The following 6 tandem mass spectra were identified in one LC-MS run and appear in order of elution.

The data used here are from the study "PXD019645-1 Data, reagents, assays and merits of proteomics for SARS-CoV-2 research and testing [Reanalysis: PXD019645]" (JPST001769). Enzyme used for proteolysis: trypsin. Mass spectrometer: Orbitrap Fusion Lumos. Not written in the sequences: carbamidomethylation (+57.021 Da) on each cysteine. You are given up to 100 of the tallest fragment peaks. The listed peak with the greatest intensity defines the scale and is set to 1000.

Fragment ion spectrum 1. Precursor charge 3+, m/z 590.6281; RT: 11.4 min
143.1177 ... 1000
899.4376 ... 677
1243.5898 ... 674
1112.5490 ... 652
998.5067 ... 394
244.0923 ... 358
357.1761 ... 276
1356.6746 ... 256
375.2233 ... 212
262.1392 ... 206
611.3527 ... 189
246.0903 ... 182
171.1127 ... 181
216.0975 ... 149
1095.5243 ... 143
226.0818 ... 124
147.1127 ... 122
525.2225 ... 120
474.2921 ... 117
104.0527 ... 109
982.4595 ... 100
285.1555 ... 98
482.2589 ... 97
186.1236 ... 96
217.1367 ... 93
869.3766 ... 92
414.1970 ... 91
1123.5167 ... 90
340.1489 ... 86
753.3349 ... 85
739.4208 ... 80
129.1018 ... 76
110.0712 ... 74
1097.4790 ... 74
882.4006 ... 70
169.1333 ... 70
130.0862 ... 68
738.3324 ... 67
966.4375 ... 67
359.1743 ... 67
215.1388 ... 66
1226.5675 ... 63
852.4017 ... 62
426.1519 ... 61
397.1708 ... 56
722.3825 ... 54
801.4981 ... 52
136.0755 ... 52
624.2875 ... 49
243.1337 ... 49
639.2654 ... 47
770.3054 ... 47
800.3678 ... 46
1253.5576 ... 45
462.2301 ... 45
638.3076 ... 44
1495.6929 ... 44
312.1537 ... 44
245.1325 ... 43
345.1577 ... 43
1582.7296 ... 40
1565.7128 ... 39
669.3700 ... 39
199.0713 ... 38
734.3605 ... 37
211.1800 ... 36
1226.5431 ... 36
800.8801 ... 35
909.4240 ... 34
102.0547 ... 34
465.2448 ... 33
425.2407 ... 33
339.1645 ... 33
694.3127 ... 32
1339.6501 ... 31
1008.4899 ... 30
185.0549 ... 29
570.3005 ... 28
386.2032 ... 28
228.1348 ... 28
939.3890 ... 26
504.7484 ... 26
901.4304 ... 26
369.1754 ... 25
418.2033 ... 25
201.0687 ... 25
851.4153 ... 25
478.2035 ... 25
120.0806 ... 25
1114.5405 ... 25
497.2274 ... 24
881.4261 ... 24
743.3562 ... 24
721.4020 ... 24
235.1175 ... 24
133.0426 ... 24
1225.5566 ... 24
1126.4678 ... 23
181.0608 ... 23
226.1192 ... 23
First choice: GLNELMNVCQHVLDK [confident, 99%]
Matched peaks:
- a2+, 143.1177
- y7+, 899.4376
- y10+, 1243.5898
- y9+, 1112.5490
- y8+, 998.5067
- internal NE, 244.0923
- internal LNE, 357.1761
- y11+, 1356.6746
- y3+, 375.2233
- y2+, 262.1392
- y5+, 611.3527
- internal MN, 246.0903
- b2+, 171.1127
- internal NE-CO, 216.0975
- y9-NH3+, 1095.5243
- internal NE-H2O, 226.0818
- y1+, 147.1127
- internal VCQH, 525.2225
- y4+, 474.2921
- imm M, 104.0527
- b3+, 285.1555
- internal LM-CO, 217.1367
- b4+, 414.1970
- y1-H2O+, 129.1018
- imm H, 110.0712
- y1-NH3+, 130.0862
- internal LMN, 359.1743
- internal EL-CO, 215.1388
- y10-NH3+, 1226.5675
- internal CQH, 426.1519
- b4-NH3+, 397.1708
- y6-NH3+, 722.3825
- internal EL, 243.1337
- internal LM, 245.1325
- internal MNV, 345.1577
- y13-NH3+, 1582.7296
- y12-H2O++, 734.3605
- imm E, 102.0547
- internal HVLD, 465.2448
- internal LNE-H2O, 339.1645
- y11-NH3+, 1339.6501
- a4+, 386.2032
- internal LN, 228.1348
- y7-H2O+, 881.4261
- y12++, 743.3562
- y6-H2O+, 721.4020
- imm C(cam), 133.0426

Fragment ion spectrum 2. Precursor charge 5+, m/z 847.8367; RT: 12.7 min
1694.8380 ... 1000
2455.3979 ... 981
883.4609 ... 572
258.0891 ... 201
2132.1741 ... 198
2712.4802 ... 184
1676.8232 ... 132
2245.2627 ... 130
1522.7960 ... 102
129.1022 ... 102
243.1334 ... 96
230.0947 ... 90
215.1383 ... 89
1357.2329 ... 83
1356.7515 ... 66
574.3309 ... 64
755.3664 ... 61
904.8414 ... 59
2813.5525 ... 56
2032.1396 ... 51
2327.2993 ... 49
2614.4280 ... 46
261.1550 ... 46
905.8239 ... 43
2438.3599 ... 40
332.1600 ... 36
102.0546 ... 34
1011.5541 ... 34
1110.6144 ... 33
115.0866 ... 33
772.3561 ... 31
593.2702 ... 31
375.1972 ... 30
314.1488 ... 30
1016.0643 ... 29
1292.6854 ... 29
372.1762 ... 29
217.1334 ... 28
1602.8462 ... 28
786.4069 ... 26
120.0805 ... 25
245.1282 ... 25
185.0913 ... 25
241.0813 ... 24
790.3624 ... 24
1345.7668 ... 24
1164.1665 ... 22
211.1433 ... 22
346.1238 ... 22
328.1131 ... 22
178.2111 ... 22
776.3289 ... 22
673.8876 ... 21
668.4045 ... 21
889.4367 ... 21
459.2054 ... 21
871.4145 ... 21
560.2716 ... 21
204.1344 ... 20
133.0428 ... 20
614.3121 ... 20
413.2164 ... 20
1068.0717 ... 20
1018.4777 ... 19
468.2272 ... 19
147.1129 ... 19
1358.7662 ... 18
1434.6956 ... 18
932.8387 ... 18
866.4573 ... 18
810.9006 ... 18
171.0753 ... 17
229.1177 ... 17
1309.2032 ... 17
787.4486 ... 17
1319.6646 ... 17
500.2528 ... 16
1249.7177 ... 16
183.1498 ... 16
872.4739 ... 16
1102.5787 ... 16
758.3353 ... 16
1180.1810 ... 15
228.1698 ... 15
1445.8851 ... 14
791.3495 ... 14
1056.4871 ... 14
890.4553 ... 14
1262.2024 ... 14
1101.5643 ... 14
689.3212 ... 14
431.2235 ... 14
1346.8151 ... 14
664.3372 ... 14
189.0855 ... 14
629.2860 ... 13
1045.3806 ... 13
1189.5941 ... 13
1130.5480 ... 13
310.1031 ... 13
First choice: IEESPFSVEESSTTPCPLLTGGRPLPTLEVKPPDRPSSK [confident, 99%]
Matched peaks:
- y23+, 2455.3979
- y8+, 883.4609
- internal PC, 258.0891
- y20+, 2132.1741
- y25+, 2712.4802
- b31++, 1676.8232
- y21+, 2245.2627
- y1-H2O+, 129.1022
- b2+, 243.1334
- internal PC-CO, 230.0947
- a2+, 215.1383
- y25++, 1356.7515
- y5+, 574.3309
- y25+++, 904.8414
- y26+, 2813.5525
- y23-NH3+, 2438.3599
- internal SPF, 332.1600
- imm E, 102.0546
- y9+, 1011.5541
- y10+, 1110.6144
- b7-H2O+, 772.3561
- internal SPF-H2O, 314.1488
- y19++, 1016.0643
- b3+, 372.1762
- internal PF-CO, 217.1334
- y7+, 786.4069
- imm F, 120.0805
- internal PF, 245.1282
- internal SP, 185.0913
- b7+, 790.3624
- internal PL, 211.1433
- internal EES, 346.1238
- internal EES-H2O, 328.1131
- b8+, 889.4367
- b4+, 459.2054
- b8-H2O+, 871.4145
- internal PFSVE, 560.2716
- imm C(cam), 133.0428
- b9+, 1018.4777
- internal PCPL, 468.2272
- y1+, 147.1129
- internal ST-H2O, 171.0753
- internal VE, 229.1177
- internal PL-CO, 183.1498
- y24+++, 872.4739
- internal VK, 228.1698
- internal ST, 189.0855

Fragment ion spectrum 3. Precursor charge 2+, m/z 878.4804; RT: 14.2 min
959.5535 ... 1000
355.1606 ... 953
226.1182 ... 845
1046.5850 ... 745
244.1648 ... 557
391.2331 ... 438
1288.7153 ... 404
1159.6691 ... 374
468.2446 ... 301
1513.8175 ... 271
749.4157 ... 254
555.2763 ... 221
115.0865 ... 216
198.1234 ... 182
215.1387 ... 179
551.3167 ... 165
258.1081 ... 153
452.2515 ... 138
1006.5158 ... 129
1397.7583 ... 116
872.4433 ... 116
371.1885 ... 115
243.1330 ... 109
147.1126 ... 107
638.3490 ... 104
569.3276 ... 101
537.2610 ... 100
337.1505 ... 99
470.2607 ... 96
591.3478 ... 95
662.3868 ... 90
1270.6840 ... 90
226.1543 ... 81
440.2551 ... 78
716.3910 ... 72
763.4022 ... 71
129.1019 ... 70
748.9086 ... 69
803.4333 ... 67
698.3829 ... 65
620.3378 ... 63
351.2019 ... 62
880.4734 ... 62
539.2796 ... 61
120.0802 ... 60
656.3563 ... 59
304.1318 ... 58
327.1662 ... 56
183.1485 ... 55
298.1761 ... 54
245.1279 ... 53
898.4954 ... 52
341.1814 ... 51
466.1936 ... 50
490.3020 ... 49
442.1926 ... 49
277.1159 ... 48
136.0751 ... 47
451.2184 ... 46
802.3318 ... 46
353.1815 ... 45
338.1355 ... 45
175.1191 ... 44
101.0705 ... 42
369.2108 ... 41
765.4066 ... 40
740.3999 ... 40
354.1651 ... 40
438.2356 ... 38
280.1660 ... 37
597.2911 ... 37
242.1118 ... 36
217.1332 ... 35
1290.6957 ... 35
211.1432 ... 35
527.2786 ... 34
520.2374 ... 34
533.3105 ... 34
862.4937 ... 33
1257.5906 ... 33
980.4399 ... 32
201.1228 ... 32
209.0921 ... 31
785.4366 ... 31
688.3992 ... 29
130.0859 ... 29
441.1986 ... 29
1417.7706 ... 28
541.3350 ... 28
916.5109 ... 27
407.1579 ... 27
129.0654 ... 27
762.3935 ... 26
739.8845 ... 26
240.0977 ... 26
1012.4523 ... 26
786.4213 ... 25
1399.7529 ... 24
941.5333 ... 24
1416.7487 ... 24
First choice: LEPQELSPLSATVFPK [confident, 99%]
Matched peaks:
- y9+, 959.5535
- internal EPQ, 355.1606
- internal PQ, 226.1182
- y10+, 1046.5850
- y2+, 244.1648
- y3+, 391.2331
- y12+, 1288.7153
- y11+, 1159.6691
- b4+, 468.2446
- y14+, 1513.8175
- y7+, 749.4157
- internal PQELS, 555.2763
- internal PQ-CO, 198.1234
- a2+, 215.1387
- internal QE, 258.1081
- internal QEL, 371.1885
- b2+, 243.1330
- y1+, 147.1126
- internal PLSATV, 569.3276
- internal EPQ-H2O, 337.1505
- internal PLSAT, 470.2607
- y5+, 591.3478
- y6+, 662.3868
- y2-H2O+, 226.1543
- y1-H2O+, 129.1019
- y14-NH3++, 748.9086
- imm F, 120.0802
- internal PL-CO, 183.1485
- internal LSP, 298.1761
- internal FP, 245.1279
- y4+, 490.3020
- b4-NH3+, 451.2184
- internal QEL-H2O, 353.1815
- imm Q, 101.0705
- internal PLSA, 369.2108
- internal LSP-H2O, 280.1660
- b5+, 597.2911
- internal FP-CO, 217.1332
- internal PL, 211.1432
- y8+, 862.4937
- internal LS, 201.1228
- y1-NH3+, 130.0859
- internal QE-H2O, 240.0977
- y13-NH3+, 1399.7529
- y9-H2O+, 941.5333

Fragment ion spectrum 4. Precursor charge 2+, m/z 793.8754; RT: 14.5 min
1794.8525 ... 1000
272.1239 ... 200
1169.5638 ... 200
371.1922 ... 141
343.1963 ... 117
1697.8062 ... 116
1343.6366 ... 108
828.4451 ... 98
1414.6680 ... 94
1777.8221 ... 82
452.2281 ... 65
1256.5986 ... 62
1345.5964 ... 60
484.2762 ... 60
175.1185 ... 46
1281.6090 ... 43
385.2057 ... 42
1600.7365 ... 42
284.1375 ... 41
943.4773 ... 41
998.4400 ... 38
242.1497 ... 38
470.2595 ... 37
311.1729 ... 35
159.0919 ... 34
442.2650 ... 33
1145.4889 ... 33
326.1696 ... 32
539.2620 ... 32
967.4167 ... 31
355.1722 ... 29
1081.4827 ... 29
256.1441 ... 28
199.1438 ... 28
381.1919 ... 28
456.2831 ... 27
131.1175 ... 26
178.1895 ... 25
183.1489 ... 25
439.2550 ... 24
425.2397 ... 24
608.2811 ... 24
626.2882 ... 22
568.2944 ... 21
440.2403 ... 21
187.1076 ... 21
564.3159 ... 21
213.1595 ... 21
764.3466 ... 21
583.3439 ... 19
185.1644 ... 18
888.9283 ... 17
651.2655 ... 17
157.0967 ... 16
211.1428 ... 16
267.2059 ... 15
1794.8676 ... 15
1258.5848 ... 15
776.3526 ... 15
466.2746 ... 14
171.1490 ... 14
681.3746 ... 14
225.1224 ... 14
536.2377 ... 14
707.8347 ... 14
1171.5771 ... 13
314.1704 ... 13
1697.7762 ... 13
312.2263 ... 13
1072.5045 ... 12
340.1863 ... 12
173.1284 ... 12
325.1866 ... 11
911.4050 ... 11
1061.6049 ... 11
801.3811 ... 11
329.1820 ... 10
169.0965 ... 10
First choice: LQSIM(+15.99)SFLDEMEK [probable, 90%]
Matched peaks:
- y11+, 1345.5964
- y11-CH4SO+, 1281.6090
- y8+, 998.4400
- b2+, 242.1497
- b3-H2O+, 311.1729
- b4+, 442.2650
- y9+, 1145.4889
- y9-CH4SO+, 1081.4827
- b4-NH3+, 425.2397
- y6+, 764.3466
- y5+, 651.2655
- y10+, 1258.5848
- b2-NH3+, 225.1224
- y4+, 536.2377
- y7+, 911.4050
- b3+, 329.1820

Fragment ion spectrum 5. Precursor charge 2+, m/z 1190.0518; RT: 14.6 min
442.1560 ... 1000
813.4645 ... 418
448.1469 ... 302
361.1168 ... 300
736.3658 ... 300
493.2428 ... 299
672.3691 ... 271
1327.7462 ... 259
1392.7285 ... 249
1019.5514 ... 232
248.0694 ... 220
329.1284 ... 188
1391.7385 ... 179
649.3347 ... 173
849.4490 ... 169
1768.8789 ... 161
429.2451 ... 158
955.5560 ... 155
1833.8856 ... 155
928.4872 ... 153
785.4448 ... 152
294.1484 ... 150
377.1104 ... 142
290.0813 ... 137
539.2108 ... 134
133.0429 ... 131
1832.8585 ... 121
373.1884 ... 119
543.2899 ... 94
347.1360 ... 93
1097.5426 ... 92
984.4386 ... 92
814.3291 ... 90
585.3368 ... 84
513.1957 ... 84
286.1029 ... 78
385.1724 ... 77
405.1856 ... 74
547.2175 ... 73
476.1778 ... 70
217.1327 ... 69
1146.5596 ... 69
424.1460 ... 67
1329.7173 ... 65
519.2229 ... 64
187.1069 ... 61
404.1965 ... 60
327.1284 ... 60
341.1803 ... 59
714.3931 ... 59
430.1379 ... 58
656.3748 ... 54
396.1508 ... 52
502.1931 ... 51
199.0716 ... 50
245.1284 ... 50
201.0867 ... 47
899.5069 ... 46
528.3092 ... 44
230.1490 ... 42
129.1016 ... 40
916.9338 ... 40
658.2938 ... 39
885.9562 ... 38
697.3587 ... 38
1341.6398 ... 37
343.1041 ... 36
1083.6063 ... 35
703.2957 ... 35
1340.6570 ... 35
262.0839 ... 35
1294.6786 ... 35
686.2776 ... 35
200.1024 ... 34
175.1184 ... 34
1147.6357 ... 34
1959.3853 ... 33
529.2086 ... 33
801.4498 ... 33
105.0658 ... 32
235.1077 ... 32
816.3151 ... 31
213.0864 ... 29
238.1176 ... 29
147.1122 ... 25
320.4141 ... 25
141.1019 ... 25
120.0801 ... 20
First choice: VSCEAPGDGDPFQGLLSGVAQM(+15.99)K [confident, 99%]
Matched peaks:
- internal PGDGD, 442.1560
- internal SCEA, 448.1469
- internal CEA, 361.1168
- y7+, 736.3658
- y4+, 493.2428
- y7-CH4SO+, 672.3691
- y10+, 1019.5514
- b3-H2O+, 329.1284
- y13+, 1391.7385
- y6+, 649.3347
- y8+, 849.4490
- y18-CH4SO+, 1768.8789
- y4-CH4SO+, 429.2451
- y10-CH4SO+, 955.5560
- y8-CH4SO+, 785.4448
- y2+, 294.1484
- internal SCE, 377.1104
- internal PGDGDP, 539.2108
- imm C(cam), 133.0429
- y18+, 1832.8585
- internal PFQ, 373.1884
- internal PFQGL, 543.2899
- b3+, 347.1360
- y6-CH4SO+, 585.3368
- y3-NH3+, 405.1856
- b5+, 547.2175
- b4+, 476.1778
- a5+, 519.2229
- b2+, 187.1069
- y3-H2O+, 404.1965
- internal PGDG, 327.1284
- internal PFQGLL, 656.3748
- y5-CH4SO+, 528.3092
- y2-CH4SO+, 230.1490
- y1-H2O+, 129.1016
- y18++, 916.9338
- internal CEA-H2O, 343.1041
- y11-CH4SO+, 1083.6063
- y12+, 1294.6786
- b5-H2O+, 529.2086
- b8+, 816.3151
- y1+, 147.1122
- imm F, 120.0801

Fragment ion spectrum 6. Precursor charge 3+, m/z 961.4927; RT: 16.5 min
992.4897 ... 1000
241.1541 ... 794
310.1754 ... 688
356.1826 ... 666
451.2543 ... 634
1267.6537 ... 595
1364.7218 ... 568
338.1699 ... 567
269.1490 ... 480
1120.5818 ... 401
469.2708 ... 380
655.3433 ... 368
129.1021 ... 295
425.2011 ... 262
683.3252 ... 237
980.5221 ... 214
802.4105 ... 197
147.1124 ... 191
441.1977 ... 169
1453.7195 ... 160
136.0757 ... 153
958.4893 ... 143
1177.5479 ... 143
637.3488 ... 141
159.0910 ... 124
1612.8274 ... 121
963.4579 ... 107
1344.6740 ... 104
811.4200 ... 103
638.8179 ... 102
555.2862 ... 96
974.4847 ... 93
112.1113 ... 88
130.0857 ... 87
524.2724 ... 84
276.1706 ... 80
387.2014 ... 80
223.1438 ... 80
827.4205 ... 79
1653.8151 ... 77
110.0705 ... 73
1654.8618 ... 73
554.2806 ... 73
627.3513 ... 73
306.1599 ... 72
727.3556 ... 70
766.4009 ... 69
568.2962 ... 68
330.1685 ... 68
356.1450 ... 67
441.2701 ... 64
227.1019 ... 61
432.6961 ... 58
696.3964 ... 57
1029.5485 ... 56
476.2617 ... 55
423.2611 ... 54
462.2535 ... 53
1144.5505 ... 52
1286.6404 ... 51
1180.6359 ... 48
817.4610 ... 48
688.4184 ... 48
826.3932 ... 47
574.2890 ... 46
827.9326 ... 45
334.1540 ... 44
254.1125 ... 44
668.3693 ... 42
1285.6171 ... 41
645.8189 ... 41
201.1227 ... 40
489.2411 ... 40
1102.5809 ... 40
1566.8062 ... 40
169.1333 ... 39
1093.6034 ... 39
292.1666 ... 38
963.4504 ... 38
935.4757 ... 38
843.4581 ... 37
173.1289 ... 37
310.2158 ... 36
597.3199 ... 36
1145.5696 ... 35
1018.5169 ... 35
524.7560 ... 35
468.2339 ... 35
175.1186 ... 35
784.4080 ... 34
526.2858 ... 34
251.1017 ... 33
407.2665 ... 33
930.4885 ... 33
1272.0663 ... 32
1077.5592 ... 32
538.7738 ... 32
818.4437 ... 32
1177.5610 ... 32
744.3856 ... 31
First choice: VPGSENELHLAELEPSSLYEVLMVAR [confident, 99%]
Matched peaks:
- y12+, 1364.7218
- y8+, 980.5221
- imm Y, 136.0757
- b12++, 638.8179
- imm H, 110.0705
- y4+, 476.2617
- y10+, 1180.6359
- y7+, 817.4610
- y6+, 688.4184
- b8+, 826.3932
- b11++, 574.2890
- a2+, 169.1333
- y9+, 1093.6034
- b9+, 963.4504
- y1+, 175.1186
- b10++, 538.7738